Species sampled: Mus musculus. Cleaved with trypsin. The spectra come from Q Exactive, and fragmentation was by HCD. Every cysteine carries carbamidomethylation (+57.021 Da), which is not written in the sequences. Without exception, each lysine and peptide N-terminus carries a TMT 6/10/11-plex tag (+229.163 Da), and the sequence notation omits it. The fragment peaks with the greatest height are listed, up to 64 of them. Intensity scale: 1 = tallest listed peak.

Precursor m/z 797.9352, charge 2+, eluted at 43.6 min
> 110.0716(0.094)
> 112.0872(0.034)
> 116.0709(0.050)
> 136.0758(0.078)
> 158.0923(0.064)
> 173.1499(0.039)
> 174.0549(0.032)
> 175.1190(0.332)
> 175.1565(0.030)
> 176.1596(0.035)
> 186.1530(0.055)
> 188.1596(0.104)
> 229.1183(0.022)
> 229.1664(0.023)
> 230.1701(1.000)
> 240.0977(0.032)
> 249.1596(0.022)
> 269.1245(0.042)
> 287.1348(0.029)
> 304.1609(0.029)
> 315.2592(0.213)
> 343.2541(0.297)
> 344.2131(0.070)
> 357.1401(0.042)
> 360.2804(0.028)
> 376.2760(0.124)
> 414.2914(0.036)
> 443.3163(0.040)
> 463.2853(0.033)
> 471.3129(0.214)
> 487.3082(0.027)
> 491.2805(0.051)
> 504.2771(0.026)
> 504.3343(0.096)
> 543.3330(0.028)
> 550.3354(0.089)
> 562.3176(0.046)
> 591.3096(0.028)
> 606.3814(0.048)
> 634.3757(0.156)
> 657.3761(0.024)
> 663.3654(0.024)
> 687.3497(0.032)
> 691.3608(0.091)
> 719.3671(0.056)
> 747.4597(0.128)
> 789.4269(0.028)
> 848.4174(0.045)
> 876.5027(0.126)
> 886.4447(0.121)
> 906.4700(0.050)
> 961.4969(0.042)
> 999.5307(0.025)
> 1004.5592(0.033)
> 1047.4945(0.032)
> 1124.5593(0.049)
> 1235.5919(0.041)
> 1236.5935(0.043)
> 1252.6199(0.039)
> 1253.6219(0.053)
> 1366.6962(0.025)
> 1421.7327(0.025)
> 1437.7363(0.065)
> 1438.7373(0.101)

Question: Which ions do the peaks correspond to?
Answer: y_1 +R 175.1190, y_2 +E 304.1609, y_4 +TV 504.2771, y_5 +S 591.3096, y_6 +Q 719.3671, y_7 +E 848.4174, y_8 +L 961.4969, y_9 +Y 1124.5593, y_10 +Q 1252.6199, b_1 +I 343.2541, b_2 +Q 471.3129, b_3 +Y 634.3757, b_4 +L 747.4597, b_5 +E 876.5027, b_6 +Q 1004.5592, y_1-NH3 158.0923, y_2-NH3 287.1348, y_10-NH3 1235.5919, a_1 315.2592, a_2 443.3163, a_3 606.3814, precursor-NH3++ 789.4269, internal VE 229.1183, immonium R-NH3 112.0872, immonium Y 136.0758, whole tag 230.1701, y_10-NH3 iso1 1236.5935, y_10 iso1 1253.6219

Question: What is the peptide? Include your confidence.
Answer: IQYLEQSTVER
Certainty: firm, 99%

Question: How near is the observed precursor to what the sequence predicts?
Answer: The expected m/z is 797.9355, making the error -0.4 ppm.

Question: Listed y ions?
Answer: y1, y2, y4, y5, y6, y7, y8, y9 and y10.